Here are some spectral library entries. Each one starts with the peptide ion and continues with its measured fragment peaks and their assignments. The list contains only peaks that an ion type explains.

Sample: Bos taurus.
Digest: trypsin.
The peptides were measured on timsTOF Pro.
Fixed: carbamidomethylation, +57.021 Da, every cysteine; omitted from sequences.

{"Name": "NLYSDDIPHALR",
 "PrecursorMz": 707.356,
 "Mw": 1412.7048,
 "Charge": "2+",
 "mass_to_charge": [359.237,391.194,468.750,479.212,585.287,585.789,593.346,821.452,919.456,936.488,1023.515,1186.589],
 "h": [0.057,0.041,0.037,0.051,0.034,0.036,1.000,0.130,0.060,0.187,0.860,0.542],
 "label": ["y3","b3","y8(2+)","internal LYSD","y10-NH3(2+)","y10-NH3(2+) 13C","y5","y7","y8-NH3","y8","y9","y10"]}
Reliability: 99%

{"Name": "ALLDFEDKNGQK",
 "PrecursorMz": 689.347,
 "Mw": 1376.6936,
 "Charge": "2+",
 "mass_to_charge": [413.242,446.228,532.241,560.306,574.327,672.328,680.336,818.399,948.443,965.460,1063.469,1080.474,1176.535,1193.574,1306.652],
 "h": [0.139,0.117,0.091,0.114,0.295,0.109,0.383,0.571,0.131,1.000,0.112,0.456,0.104,0.267,0.435],
 "label": ["b4","y4","y9-NH3(2+)","b5","y5","y6-NH3","parent-H2O(2+)","y7","y8-NH3","y8","y9-NH3","y9","y10-NH3","y10","y11"]}
Reliability: 99%

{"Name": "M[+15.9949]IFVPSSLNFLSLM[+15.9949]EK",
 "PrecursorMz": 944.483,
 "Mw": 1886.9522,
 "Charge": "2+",
 "mass_to_charge": [261.126,276.156,371.191,408.193,443.262,507.262,623.308,691.353,736.390,740.883,827.466,1197.604,1284.636,1381.702,1887.941],
 "h": [0.160,0.052,0.040,0.883,0.221,1.000,0.071,0.177,0.109,0.141,0.039,0.051,0.044,0.882,0.530],
 "label": ["b2","y2","internal VPSS","b3","b4-CH4SO","b4","y5","b6","y6","y13(2+)","b8-CH4SO","y10","y11","y12","parent"]}
Reliability: 99%